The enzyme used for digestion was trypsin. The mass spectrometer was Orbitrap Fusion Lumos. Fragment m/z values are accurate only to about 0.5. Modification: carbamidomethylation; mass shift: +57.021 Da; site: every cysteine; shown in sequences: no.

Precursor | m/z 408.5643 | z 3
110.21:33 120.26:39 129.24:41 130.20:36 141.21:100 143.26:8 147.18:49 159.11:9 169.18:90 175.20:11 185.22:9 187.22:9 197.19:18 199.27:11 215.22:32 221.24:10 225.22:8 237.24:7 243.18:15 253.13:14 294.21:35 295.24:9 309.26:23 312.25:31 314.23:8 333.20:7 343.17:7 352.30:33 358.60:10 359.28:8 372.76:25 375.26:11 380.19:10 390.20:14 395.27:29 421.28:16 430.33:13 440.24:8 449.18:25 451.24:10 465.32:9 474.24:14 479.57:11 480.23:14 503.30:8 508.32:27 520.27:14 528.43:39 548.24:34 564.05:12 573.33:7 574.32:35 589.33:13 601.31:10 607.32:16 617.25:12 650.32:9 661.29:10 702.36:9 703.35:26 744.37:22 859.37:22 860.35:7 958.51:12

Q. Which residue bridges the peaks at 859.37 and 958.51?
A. Taking the difference yields 99.14, in agreement with valine (V), residue mass 99.07.

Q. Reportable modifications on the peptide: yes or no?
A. None.

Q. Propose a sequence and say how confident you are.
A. PAPVDHVITFK (confident)

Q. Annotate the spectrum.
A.
  110.21 H immonium
  120.26 F immonium
  129.24 y1-H2O
  141.21 a2
  147.18 y1
  169.18 b2
  294.21 y2
  309.26 b6^2
  358.60 b7^2
  372.76 y6^2
  395.27 y3
  430.33 y7^2
  480.23 b5
  508.32 y4
  528.43 y9^2
  564.05 y10^2
  607.32 y5
  617.25 b6
  744.37 y6
  859.37 y7
  860.35 y7 M+1
  958.51 y8

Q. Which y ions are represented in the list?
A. y1, y2, y3, y4, y5, y6, y7, y8, y9 and y10.

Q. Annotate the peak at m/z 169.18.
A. What appears at m/z 169.18 is b2, namely the first 2 residues (PA), charge 1+.

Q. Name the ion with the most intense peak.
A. The peak at m/z 141.21 comes from a2, that is, the first 2 residues (PA), charge 1+, minus CO.

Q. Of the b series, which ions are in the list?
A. b2, b5, b6 and b7.